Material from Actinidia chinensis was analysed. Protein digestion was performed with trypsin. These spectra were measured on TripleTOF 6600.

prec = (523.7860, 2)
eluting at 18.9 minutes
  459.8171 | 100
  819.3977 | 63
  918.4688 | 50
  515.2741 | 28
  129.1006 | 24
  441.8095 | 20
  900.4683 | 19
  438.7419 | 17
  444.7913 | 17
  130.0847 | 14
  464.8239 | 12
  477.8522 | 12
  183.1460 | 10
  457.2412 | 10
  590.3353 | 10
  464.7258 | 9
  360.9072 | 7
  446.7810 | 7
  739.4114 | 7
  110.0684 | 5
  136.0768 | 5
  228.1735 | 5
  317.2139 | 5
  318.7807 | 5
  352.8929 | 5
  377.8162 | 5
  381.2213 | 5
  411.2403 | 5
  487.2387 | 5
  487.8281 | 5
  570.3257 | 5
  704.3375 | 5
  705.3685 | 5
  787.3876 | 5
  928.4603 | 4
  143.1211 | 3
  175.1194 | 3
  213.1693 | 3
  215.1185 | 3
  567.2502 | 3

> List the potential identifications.
* KVNDLC(+57.02)GIK [99%]

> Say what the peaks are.
y1-NH3 (130.0847); b2 (228.1735); y3 (317.2139); b4 (457.2412); precursor-NH3++ (515.2741); b5 (570.3257); y5 (590.3353); y6 (705.3685); b7 (787.3876); y7 (819.3977); b8 (900.4683); y8 (918.4688)